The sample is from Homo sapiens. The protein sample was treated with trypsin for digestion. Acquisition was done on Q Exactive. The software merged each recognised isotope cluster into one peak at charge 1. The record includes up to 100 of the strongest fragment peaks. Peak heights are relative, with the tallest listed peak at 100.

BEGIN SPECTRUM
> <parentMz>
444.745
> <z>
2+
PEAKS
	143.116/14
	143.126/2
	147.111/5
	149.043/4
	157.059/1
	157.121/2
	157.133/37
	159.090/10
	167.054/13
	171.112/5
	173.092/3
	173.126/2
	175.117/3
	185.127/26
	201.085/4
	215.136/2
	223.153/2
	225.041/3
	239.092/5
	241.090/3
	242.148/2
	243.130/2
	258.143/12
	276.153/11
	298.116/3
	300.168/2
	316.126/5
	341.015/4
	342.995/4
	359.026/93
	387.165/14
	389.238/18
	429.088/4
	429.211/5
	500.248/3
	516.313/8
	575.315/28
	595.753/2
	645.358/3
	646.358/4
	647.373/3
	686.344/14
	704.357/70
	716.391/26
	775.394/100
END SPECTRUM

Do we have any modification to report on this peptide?
Nope.

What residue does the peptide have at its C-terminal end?
K, lysine.

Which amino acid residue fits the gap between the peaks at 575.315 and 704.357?
Subtraction gives 129.042, which matches the residue mass of glutamate (E) (129.043).

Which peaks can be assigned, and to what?
147.111 -> y1; 276.153 -> y2; 389.238 -> y3; 575.315 -> y4; 704.357 -> y5; 775.394 -> y6; 185.127 -> b2; 500.248 -> b4; 258.143 -> y2-H2O; 686.344 -> y5-H2O; 157.133 -> a2; 173.092 -> int(AE-CO); 201.085 -> int(AE); 215.136 -> int(LE-CO); 243.130 -> int(LE); 298.116 -> int(EW-H2O); 300.168 -> int(WL); 316.126 -> int(EW); 387.165 -> int(AEW); 429.211 -> int(EWL); 159.090 -> immonium W

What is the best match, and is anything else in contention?
  LAEWLEK: near certain